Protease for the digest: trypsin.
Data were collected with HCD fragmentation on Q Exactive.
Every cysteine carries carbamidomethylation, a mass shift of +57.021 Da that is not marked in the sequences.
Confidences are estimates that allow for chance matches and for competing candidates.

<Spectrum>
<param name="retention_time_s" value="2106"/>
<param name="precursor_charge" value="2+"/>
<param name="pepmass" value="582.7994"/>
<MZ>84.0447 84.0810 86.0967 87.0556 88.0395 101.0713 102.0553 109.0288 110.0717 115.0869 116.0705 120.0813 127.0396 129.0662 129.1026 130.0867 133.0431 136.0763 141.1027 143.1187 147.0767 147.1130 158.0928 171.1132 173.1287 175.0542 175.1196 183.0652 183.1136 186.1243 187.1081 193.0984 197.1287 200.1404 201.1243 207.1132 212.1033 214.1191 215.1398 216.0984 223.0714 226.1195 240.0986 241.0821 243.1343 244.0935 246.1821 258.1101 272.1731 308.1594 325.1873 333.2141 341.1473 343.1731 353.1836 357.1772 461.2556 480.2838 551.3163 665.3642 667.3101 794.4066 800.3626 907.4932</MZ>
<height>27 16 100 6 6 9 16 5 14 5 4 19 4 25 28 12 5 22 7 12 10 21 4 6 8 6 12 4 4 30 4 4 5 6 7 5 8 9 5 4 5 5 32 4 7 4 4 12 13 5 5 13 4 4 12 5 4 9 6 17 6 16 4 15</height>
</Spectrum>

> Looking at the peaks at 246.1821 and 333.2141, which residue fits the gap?
The gap comes to 87.0320. The residue that fits is serine (S), residue mass 87.0320.

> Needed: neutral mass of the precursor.
Subtract 1.00728 from the m/z and multiply the result by 2: 1163.584 Da.

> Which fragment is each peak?
y1 = 147.1130; y2 = 246.1821; y3 = 333.2141; y4 = 480.2838; y5 = 551.3163; y6 = 665.3642; y7 = 794.4066; y8 = 907.4932; b2 = 258.1101; y1-H2O = 129.1026; y1-NH3 = 130.0867; b2-H2O = 240.0986; b2-NH3 = 241.0821; b3-H2O = 353.1836; b6-H2O = 667.3101; a1 = 102.0553; int SV = 187.1081; int LE-CO = 215.1398; int EN-CO = 216.0984; int LE = 243.1343; int EN = 244.0935; int LEN = 357.1772; immonium E-H2O = 84.0447; immonium K-NH3 = 84.0810; immonium L/I = 86.0967; immonium N = 87.0556; immonium Q = 101.0713; immonium F = 120.0813

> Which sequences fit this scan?
EQLENAFSVK
Conf.: 0.99

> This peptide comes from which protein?
Xylulose kinase 2 (XK2, Q949W8, Arabidopsis thaliana), residues 126 to 135; number of other genes with the same peptide: 3.